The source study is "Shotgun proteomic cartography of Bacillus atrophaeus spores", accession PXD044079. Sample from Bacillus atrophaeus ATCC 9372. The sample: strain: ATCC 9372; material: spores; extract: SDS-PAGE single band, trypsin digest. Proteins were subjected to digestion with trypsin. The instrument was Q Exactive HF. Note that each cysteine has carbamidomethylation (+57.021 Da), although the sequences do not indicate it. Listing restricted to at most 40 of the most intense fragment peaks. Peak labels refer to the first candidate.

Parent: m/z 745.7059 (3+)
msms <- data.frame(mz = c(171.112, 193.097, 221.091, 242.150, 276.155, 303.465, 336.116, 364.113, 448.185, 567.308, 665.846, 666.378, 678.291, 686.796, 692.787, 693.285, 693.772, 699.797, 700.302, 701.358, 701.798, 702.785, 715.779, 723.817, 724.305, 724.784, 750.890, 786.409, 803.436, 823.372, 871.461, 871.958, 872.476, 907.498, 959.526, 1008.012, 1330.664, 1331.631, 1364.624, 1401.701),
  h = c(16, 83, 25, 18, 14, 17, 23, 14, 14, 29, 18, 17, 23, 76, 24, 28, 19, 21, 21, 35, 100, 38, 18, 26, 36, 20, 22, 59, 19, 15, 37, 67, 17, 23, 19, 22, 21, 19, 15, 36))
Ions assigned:
mz,ion
193.097,a2
871.958,y16^2+ isotope
786.409,y14^2+
871.461,y16^2+
1401.701,y12
701.358,y12^2+
567.308,y4
221.091,b2
336.116,b3
750.890,y13^2+
1008.012,y19^2+
1330.664,y11
959.526,y8
803.436,y6
665.846,y11^2+
242.150,int. AGI
666.378,y5
171.112,int. GI
276.155,y2
Candidate sequences:
1. GYDSAGIAVANEQGVHVYKEK: 0.99
Formula: C98H151N27O33
Monoisotopic mass: 2234.0968 Da
Intensity explained: 50%
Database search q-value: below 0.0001
From protein: Glutamine--fructose-6-phosphate aminotransferase [isomerizing] (glmS, A0ABM5M438)
Organism: Bacillus atrophaeus